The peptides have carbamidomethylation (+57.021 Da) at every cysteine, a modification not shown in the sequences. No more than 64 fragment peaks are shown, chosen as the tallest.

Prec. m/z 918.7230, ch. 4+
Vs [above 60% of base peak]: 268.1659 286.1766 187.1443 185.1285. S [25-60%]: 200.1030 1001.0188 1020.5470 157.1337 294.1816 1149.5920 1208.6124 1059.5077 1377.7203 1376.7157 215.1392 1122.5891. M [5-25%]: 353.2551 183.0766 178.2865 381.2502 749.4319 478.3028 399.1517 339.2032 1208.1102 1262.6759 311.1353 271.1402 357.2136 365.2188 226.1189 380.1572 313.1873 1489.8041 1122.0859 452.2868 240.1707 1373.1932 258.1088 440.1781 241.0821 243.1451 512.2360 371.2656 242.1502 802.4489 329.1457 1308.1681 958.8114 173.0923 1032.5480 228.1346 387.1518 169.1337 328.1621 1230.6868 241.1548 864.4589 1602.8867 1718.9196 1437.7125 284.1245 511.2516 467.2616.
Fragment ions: y9 at 1032.5480; y11 +VV at 1230.6868; b10 at 1059.5077
Ranked matches:
  RTEITANSADINLEDLITQEDVVVTLSHQGYVK, probability 60%
  anything else, probability 40%

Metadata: The sample material stems from Escherichia coli. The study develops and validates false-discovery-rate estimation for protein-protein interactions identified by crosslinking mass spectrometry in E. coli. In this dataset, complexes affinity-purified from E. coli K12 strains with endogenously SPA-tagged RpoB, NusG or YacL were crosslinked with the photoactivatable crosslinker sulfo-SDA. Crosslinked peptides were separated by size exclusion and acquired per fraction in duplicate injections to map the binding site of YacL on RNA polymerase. Recorded for this sample: run type: fraction series; strain: K12; material: affinity pull-down eluate from cell lysate; genotype: SPA-tagged nusG; treatment: anti-FLAG pull-down, bait NusG; extract: sulfo-SDA crosslinked tryptic peptides, peptide size exclusion fraction; fraction: SEC fraction 06. The protein sample was treated with trypsin for digestion. Tandem mass spectra were obtained on Orbitrap Fusion Lumos.